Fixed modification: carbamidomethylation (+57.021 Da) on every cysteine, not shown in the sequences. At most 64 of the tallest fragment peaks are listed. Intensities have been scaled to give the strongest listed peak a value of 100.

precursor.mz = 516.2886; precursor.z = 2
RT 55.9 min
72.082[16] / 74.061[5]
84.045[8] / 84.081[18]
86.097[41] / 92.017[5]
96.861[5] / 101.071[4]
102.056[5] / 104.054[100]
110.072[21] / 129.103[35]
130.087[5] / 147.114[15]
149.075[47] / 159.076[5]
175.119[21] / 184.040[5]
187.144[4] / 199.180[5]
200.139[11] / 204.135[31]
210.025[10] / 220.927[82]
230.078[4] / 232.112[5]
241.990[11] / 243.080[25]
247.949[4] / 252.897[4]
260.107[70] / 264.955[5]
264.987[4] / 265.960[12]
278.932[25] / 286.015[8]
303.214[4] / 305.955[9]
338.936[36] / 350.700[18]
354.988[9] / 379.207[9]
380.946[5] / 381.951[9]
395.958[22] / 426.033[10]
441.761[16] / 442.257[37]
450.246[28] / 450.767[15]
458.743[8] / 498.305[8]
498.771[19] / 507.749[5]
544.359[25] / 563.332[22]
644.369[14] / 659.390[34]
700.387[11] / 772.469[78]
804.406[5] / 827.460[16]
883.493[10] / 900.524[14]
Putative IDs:
1) MQLDQIRK | near certain, 99%
Mods: none | Calculated monoisotopic mass: 1030.5593 Da | Intensity explained: 48% | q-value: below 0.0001 | Protein's organism: Pseudomonas aeruginosa | Order not shown by the fragments: Q5-I6
Peaks accounted for: immonium Q-17 = 84.05 | immonium K-17 = 84.08 | immonium L/I = 86.10 | immonium Q = 101.07 | immonium M = 104.05 | y1-18 = 129.10 | y1-17 = 130.09 | y1 = 147.11 | a2 = 232.11 | b2-17 = 243.08 | b2 = 260.11 | y2 = 303.21 | y7-18^2 = 441.76 | y7-17^2 = 442.26 | y7^2 = 450.77 | y4 = 544.36 | y5 = 659.39 | y6 = 772.47 | y7-17 = 883.49 | y7 = 900.52

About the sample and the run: Sampled organism(s): Pseudomonas aeruginosa PAO1. Experimental condition: strain: PAO1; material: cell lysate; medium: iron-starvation medium. The digestion used trypsin. These spectra were measured on Q Exactive.